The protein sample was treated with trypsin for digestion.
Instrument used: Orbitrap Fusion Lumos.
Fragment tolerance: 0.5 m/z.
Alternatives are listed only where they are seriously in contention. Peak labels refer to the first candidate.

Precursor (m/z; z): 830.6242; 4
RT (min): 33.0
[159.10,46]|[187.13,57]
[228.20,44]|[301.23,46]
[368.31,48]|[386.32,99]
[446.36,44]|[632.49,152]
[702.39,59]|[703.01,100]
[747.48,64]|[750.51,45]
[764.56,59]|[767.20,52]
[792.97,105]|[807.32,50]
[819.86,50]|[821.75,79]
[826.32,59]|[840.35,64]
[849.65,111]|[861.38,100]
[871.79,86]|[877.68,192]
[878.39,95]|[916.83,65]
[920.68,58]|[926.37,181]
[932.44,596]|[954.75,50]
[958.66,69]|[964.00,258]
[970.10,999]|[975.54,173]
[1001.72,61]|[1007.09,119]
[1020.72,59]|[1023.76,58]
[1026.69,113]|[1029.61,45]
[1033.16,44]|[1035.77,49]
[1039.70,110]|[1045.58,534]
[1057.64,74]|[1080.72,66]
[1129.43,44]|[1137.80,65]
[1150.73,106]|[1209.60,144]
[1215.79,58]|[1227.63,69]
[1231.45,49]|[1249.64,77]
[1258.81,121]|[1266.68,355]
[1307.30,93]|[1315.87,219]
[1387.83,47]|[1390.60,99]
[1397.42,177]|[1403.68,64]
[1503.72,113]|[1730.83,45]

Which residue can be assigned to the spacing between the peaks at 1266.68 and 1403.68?
Difference 137.00, in line with histidine (H) (residue mass 137.06).

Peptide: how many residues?
Number of residues: 30.

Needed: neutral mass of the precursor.
3318.468 Da, i.e. (m/z − 1.00728) × 4.

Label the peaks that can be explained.
m/z 159.10: a2
m/z 187.13: b2
m/z 301.23: b4
m/z 386.32: a5
m/z 446.36: y4
m/z 632.49: y6
m/z 702.39: y13++
m/z 747.48: y7
m/z 826.32: precursor-H2O++++
m/z 840.35: y15++
m/z 861.38: y8
m/z 871.79: y23-H2O+++ or y23-NH3+++
m/z 877.68: y23+++
m/z 975.54: y9
m/z 1029.61: y10-NH3
m/z 1045.58: y28+++
m/z 1057.64: y18++
m/z 1137.80: b20++
m/z 1150.73: y20++
m/z 1209.60: y11
m/z 1258.81: y22++
m/z 1266.68: y12
m/z 1315.87: y23++
m/z 1397.42: y24++
m/z 1403.68: y13

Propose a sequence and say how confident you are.
GEGGILYNSEGERFMFEHGYANNDGELASR [99%]

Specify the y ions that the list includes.
y4, y6, y7, y8, y9, y11, y12, y13, y15, y18, y20, y22, y23, y24 and y28.

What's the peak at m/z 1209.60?
The ion observed at m/z 1209.60 is y11. It represents the last 11 residues (YANNDGELASR), charge 1+.